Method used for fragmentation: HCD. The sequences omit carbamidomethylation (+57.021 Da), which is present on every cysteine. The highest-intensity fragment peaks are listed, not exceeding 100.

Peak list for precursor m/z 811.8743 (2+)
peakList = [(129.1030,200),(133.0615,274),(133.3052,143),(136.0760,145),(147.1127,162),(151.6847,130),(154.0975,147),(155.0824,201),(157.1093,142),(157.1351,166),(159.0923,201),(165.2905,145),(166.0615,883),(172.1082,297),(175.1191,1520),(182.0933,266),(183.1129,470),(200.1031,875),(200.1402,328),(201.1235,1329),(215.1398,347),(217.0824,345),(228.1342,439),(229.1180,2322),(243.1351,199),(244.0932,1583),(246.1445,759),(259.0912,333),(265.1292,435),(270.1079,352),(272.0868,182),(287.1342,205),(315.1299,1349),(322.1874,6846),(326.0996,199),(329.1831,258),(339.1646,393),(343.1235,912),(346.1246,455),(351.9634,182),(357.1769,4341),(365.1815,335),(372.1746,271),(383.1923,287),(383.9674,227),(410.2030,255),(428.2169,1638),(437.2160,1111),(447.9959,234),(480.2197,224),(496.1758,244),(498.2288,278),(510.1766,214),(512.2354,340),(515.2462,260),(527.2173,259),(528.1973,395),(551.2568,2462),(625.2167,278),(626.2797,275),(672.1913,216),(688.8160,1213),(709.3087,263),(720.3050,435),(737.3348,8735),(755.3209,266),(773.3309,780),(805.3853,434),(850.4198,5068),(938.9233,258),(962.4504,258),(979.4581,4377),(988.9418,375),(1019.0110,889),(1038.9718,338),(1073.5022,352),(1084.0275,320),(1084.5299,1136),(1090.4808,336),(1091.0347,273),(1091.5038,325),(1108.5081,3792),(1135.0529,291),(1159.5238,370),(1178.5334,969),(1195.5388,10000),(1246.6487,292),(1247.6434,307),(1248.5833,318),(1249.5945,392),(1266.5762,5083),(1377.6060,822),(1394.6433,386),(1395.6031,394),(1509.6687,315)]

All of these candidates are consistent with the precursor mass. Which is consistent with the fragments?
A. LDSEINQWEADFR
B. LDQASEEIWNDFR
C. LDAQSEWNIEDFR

Option B: LDQASEEIWNDFR.

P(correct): 0.99
Fragment assignments:
y1-H2O	157.1093
Imm-W	159.0923
QA-CO internal	172.1082
y1	175.1191
QA internal	200.1031
a2	201.1235
EI-CO internal	215.1398
SE internal	217.0824
b2	229.1180
EI internal	243.1351
DQ internal	244.0932
EE internal	259.0912
QAS internal	287.1342
DQA internal	315.1299
y2	322.1874
a3	329.1831
b3-H2O	339.1646
SEE internal	346.1246
b3	357.1769
EEI internal	372.1746
b4-H2O	410.2030
b4	428.2169
y3	437.2160
b5	515.2462
y4	551.2568
b6-H2O	626.2797
y11-H2O²⁺	688.8160
y5-NH3	720.3050
y5	737.3348
b7	773.3309
y6	850.4198
y7	979.4581
y8	1108.5081
y9	1195.5388
y10	1266.5762
y11-NH3	1377.6060
y11	1394.6433
y12	1509.6687